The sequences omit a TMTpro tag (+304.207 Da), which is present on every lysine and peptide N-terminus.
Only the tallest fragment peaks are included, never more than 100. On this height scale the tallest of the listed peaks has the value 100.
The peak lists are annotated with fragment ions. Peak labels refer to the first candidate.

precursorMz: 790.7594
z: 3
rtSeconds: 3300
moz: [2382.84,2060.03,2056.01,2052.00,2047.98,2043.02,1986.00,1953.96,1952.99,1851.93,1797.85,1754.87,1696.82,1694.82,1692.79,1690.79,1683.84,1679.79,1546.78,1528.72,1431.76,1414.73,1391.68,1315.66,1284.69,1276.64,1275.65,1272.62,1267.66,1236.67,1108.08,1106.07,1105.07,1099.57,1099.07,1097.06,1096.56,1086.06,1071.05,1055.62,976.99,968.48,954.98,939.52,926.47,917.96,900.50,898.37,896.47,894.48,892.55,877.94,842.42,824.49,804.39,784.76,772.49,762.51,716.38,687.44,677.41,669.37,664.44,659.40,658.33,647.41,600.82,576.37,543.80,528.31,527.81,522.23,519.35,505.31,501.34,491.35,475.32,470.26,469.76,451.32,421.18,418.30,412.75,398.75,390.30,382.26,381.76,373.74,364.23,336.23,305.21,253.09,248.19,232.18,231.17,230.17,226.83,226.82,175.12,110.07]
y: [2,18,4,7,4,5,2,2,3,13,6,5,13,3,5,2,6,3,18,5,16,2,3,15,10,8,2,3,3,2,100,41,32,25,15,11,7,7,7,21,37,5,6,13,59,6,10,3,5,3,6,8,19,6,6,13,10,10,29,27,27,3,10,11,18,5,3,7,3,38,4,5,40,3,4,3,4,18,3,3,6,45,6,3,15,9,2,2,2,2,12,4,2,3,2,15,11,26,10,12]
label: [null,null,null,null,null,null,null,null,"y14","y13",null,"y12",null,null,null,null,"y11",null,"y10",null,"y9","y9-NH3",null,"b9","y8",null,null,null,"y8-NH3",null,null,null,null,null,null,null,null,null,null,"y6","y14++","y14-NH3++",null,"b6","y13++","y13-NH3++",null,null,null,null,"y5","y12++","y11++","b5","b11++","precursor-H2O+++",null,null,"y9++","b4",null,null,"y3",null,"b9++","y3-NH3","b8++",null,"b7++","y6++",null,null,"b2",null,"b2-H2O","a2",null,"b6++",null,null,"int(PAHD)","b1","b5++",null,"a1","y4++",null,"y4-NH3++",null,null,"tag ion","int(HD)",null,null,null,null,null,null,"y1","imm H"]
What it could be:
1. ITPAHDFNDYEVGKR, probability 99%
Modifications: only the fixed ones
Chemical formula: C94[13C]14H166N24[15N]4O31
Mass error: -2.6 ppm
Matched intensity: 54%
Backbone bonds with an ion: 13 of 14
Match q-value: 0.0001

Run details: Digestion of the proteins employed trypsin. The data come from Orbitrap Fusion Lumos.